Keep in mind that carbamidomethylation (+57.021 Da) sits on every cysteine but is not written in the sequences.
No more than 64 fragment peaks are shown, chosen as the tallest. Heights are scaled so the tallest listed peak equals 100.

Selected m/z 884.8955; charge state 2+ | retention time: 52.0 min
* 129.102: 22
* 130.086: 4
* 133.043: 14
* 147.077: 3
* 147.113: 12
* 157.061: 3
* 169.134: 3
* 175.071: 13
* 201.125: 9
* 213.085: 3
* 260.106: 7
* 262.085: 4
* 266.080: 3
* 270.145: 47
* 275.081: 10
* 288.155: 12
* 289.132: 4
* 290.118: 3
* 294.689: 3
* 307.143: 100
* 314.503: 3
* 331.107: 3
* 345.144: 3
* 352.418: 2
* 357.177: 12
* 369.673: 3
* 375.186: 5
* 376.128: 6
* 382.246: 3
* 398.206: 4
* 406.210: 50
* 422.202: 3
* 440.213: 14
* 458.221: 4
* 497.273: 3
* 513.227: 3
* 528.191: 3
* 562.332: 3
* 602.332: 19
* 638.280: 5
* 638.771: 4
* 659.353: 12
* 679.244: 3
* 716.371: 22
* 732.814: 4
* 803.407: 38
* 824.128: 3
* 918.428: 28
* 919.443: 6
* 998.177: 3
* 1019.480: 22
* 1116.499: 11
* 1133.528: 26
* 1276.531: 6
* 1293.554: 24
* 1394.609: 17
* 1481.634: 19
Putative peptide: SSISTCNTDSGGPVVCK
Conf.: firm, 99%
Mass error: -0.2 ppm; Backbone bonds with an ion: 14 of 16
Fragment matches:
ion	m/z
y2	307.143
y3	406.210
b3-H2O	270.145
y8	803.407
y9	918.428
y11	1133.528
y12	1293.554
y1-H2O	129.102
y10	1019.480
y7	716.371
y5	602.332
y14	1481.634
y13	1394.609
imm. C(cam)	133.043
b2	175.071
y6	659.353
b3	288.155
b4-H2O	357.177
y1	147.113
y11-NH3	1116.499
internal-CN	275.081
internal-SI	201.125
internal-VC	260.106
internal-TCN	376.128
y12-NH3	1276.531
b4	375.186
y12-H2O^2+	638.280
b5-H2O	458.221
y2-H2O	289.132
y14-NH3^2+	732.814
internal-TC	262.085
y1-NH3	130.086
y12-NH3^2+	638.771
a2	147.077
b2-H2O	157.061
y2-NH3	290.118

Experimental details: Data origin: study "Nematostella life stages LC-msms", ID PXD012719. Species sampled: Nematostella vectensis. enzyme=trypsin. Spectra were acquired by HCD fragmentation; the instrument was Q Exactive.